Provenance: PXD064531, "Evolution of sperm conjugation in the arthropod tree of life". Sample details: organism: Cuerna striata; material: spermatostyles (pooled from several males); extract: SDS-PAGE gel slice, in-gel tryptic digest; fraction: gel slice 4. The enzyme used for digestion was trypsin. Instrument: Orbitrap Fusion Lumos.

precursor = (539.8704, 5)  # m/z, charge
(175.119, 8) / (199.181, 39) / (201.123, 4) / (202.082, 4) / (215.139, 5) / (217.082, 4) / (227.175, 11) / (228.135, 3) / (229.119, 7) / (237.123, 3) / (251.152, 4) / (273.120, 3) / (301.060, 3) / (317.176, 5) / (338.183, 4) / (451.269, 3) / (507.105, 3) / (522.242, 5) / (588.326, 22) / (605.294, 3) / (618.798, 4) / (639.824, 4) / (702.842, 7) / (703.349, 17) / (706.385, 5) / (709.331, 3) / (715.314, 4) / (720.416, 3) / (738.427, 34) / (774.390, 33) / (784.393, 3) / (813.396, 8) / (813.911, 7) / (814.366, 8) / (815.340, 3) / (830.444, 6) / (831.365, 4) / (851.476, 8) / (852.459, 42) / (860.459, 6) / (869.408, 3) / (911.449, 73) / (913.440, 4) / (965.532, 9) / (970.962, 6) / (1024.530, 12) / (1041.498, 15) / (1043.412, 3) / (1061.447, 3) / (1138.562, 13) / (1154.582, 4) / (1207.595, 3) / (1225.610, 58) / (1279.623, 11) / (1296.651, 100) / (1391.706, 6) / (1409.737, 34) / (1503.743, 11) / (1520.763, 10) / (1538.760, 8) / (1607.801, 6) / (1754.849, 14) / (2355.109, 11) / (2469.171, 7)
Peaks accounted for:
y(1) +R 175.119
y(2) +Y 338.183
y(3) +L 451.269
y(4) +H 588.326
y(5) +D 703.349
y(6) +A 774.390
y(7) +H 911.449
y(8) +I 1024.530
y(9) +N 1138.562
y(10) +S 1225.610
y(11) +A 1296.651
y(12) +I 1409.737
y(13) +E 1538.760
y(14)++ +S 813.396
y(15) +E 1754.849
y(16)++ +W 970.962
y(20) 2355.109
y(21) +N 2469.171
b(2) +LL 227.175
y(10)-H2O 1207.595
y(11)-NH3 1279.623
y(11)-H2O++ 639.824
y(12)-H2O 1391.706
y(13)-H2O 1520.763
y(14)-H2O 1607.801
y(15)-NH3++ 869.408
a(2) 199.181
internal SN 202.082
internal ES 217.082
internal LN 228.135
internal IH 251.152
internal ASN 273.120
ID: LLNNGDKWESEIASNIHADHLYR
Assignment confidence: very high, 99%
PTMs: none
Molecular formula: C118H179N35O38
Calculated monoisotopic mass: 2694.3150 Da
Matched intensity: 70%
Cleavages seen: 18 of 22
Source protein: 4Fe-4S ferredoxin-type domain-containing protein (g.20468, A0A1B6GXA0)